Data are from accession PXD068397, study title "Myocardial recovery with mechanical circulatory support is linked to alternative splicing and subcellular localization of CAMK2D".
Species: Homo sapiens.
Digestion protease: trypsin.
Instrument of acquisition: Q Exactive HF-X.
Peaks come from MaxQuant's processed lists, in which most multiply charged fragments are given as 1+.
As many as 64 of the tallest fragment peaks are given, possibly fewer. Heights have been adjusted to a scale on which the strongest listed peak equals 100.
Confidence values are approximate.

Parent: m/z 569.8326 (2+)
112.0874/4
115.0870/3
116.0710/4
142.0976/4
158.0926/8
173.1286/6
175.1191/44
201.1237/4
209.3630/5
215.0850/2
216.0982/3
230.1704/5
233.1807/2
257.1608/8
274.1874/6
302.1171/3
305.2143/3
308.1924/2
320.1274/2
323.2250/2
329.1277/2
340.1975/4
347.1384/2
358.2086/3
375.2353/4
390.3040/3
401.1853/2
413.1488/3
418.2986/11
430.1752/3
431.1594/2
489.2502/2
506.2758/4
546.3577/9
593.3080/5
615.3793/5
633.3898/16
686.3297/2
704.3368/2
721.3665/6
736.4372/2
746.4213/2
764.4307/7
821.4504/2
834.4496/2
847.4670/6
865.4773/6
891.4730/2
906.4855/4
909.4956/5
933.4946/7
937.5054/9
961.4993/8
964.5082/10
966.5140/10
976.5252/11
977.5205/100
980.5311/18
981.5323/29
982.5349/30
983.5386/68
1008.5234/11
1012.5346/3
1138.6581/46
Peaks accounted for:
ion	m/z
y1+ +R	175.1191
y2+ +V	274.1874
y3+ +T	375.2353
y4+ +M	506.2758
y5+ +S	593.3080
y6+ +Q	721.3665
b1+ +(tmtpro)-L	418.2986
b2+ +Q	546.3577
b3+ +S	633.3898
b4+ +M	764.4307
b5+ +T	865.4773
y1-NH3+	158.0926
y2-NH3+	257.1608
y3-NH3+	358.2086
y4-NH3+	489.2502
y6-NH3+	704.3368
b3-H2O+	615.3793
b4-H2O+	746.4213
b5-H2O+	847.4670
a1+	390.3040
a4+	736.4372
p+	1138.6581
internal-SMT-H2O	302.1171
internal-SMT	320.1274
internal-QSM-H2O	329.1277
internal-QSM	347.1384
imm(R-NH3)	112.0874
intact tag	305.2143
Best match: (tmtpro)-LQSMTVR
Confidence in the match: very strong
PTMs: a TMTpro tag on the N-terminus | Molecular formula: C42[13C]7H88N12[15N]2O14S | Theoretical neutral mass: 1137.6501 Da | Explained intensity: 36% | Protein match: Titin (TTN, Q8WZ42) | Protein positions: 110-116